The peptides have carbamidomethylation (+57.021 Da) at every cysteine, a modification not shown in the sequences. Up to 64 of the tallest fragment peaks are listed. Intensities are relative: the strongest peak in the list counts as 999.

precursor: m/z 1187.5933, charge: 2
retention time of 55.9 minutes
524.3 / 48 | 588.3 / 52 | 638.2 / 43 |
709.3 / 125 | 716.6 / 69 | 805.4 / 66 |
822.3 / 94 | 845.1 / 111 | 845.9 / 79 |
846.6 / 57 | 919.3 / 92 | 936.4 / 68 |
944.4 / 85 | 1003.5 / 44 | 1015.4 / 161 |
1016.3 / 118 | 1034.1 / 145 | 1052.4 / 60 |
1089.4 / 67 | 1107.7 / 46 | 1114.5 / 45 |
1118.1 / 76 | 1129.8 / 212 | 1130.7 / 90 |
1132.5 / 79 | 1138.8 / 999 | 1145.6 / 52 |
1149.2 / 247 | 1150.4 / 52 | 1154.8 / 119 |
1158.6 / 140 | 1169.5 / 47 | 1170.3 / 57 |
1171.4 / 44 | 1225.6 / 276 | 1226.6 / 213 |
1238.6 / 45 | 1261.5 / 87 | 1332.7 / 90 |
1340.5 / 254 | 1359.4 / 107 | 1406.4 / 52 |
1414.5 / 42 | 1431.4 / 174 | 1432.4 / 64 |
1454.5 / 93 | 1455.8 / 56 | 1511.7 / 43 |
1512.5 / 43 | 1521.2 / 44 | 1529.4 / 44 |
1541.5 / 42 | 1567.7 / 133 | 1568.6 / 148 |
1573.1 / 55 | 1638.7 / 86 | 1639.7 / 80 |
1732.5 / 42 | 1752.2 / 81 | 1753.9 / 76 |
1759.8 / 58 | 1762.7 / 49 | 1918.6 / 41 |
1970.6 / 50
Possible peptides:
  AAQAS(+79.97)LNALNDPIAVEQALQEK (prob. 0.99)
Formula: C98H165N28O38P | Calculated mass: 2373.1577 Da | Precursor error: +6.0 ppm | Share of listed intensity explained: 59% | Bond coverage: 9 of 21 | Source protein: Utrophin (Utrn, E9Q6R7) | Residues: 929-950 | Measured neutral mass: 2373.172 Da
Matched peaks:
524.3 / 48 "b6-H3PO4" | 588.3 / 52 "y5" | 638.2 / 43 "b7-H3PO4" |
709.3 / 125 "b8-H3PO4" | 716.6 / 69 "?" | 805.4 / 66 "?" |
822.3 / 94 "b9-H3PO4" | 845.1 / 111 "?" | 845.9 / 79 "?" |
846.6 / 57 "?" | 919.3 / 92 "?" | 936.4 / 68 "b10-H3PO4" |
944.4 / 85 "y8" | 1003.5 / 44 "y19-H3PO4++" | 1015.4 / 161 "y9" |
1016.3 / 118 "?" | 1034.1 / 145 "b10" | 1052.4 / 60 "y19++" |
1089.4 / 67 "?" | 1107.7 / 46 "?" | 1114.5 / 45 "?" |
1118.1 / 76 "?" | 1129.8 / 212 "?" | 1130.7 / 90 "?" |
1132.5 / 79 "b11-NH3" | 1138.8 / 999 "prec-H3PO4++" | 1145.6 / 52 "?" |
1149.2 / 247 "b11" | 1150.4 / 52 "?" | 1154.8 / 119 "?" |
1158.6 / 140 "?" | 1169.5 / 47 "?" | 1170.3 / 57 "?" |
1171.4 / 44 "?" | 1225.6 / 276 "y11" | 1226.6 / 213 "y11 13C" |
1238.6 / 45 "?" | 1261.5 / 87 "b13-H3PO4" | 1332.7 / 90 "?" |
1340.5 / 254 "y12" | 1359.4 / 107 "b13" | 1406.4 / 52 "?" |
1414.5 / 42 "?" | 1431.4 / 174 "?" | 1432.4 / 64 "?" |
1454.5 / 93 "y13" | 1455.8 / 56 "?" | 1511.7 / 43 "b15-H2O" |
1512.5 / 43 "b15-NH3" | 1521.2 / 44 "?" | 1529.4 / 44 "?" |
1541.5 / 42 "?" | 1567.7 / 133 "y14" | 1568.6 / 148 "y14 13C" |
1573.1 / 55 "?" | 1638.7 / 86 "y15" | 1639.7 / 80 "y15 13C" |
1732.5 / 42 "?" | 1752.2 / 81 "?" | 1753.9 / 76 "?" |
1759.8 / 58 "b18-H3PO4" | 1762.7 / 49 "?" | 1918.6 / 41 "?" |
1970.6 / 50 "?"

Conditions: Source organism: Mus musculus. Sample details: run type: fraction series; material: testis; extract: phosphopeptides, SCX-IMAC enrichment; fraction: 3. enzyme=trypsin. Fragmentation: CID; instrument: LTQ Orbitrap. Fragment tolerance: 0.5 m/z.